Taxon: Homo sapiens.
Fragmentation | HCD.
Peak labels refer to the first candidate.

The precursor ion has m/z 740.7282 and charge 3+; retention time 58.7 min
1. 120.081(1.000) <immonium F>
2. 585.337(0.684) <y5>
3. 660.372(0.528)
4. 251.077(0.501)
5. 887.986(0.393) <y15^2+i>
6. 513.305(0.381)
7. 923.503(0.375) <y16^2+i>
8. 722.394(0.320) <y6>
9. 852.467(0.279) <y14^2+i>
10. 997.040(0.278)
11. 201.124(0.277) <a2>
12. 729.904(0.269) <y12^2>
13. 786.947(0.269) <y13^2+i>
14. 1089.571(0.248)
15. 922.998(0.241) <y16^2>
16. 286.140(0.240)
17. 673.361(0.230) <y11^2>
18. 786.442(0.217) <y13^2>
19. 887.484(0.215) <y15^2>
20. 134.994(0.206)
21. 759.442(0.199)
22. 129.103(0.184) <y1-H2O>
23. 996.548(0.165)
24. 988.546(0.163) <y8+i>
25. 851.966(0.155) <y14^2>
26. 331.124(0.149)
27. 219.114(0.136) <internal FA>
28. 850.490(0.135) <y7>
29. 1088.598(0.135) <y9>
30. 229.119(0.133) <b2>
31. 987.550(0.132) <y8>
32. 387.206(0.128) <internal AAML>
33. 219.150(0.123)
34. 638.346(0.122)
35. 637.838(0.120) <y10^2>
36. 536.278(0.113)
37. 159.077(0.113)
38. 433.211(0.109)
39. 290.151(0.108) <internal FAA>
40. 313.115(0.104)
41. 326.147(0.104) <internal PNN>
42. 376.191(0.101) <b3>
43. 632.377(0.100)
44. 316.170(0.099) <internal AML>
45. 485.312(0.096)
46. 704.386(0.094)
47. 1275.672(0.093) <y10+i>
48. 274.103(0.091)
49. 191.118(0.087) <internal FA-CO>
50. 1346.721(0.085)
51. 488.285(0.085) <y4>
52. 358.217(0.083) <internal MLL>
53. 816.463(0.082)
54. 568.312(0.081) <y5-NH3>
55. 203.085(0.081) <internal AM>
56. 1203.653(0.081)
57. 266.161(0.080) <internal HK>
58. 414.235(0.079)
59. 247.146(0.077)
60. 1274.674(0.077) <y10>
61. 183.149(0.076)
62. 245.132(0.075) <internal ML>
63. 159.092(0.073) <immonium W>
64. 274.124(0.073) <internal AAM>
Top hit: DLFAAMLLAWTHKHPNNLK
Confidence: 0.99
PTMs: none; Precursor mass error: -2.1 ppm; Explained intensity: 63%; From protein: Pyridoxal kinase (PDXK, O00764); Location: 235-253; Precursor neutral mass: 2219.163 Da